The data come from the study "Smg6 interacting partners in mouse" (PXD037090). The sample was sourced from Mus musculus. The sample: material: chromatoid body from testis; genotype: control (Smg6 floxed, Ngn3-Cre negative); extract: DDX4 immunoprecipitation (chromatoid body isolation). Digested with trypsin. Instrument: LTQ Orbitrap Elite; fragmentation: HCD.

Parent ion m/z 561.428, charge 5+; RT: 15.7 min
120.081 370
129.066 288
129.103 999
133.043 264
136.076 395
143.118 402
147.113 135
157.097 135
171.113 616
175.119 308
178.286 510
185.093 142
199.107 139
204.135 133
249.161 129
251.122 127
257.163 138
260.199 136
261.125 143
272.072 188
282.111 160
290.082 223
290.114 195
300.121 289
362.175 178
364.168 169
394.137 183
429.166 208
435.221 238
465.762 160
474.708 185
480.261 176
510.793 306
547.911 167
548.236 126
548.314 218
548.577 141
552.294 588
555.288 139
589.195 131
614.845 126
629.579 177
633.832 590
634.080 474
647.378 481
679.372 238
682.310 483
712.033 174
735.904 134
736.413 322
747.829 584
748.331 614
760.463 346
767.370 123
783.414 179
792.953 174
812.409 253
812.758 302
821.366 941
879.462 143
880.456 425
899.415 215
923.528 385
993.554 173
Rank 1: EC[Carbamidomethyl]PSDEC[Carbamidomethyl]GAGVFMGSHFDRHYC[Carbamidomethyl]GK (90%)
Elemental formula: C116H167N35O39S4
Calculated mass: 2802.1043 Da
Matched intensity: 37%
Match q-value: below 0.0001
From protein: Ubiquitin-ribosomal protein eS31 fusion protein (Rps27a, P62983)
Protein positions: 120-143
Protein's organism: Mus musculus
Order taken from the database: E1-C2, P3-D5, E6-A9, G10-V11, G14-Y21
Peak annotations: 120.081 Imm-F, 129.103 y1-H2O, 133.043 Imm-C(cam), 136.076 Imm-Y, 147.113 y1, 204.135 y2, 272.072 b2-H2O, 282.111 internal PSD-H2O, 290.082 b2, 300.121 internal PSD, 364.168 y3, 429.166 internal PSDE, 547.911 y13+++, 589.195 b5, 682.310 y11++, 747.829 y12++, 748.331 y12++ iso1, 821.366 y13++, 899.415 y15++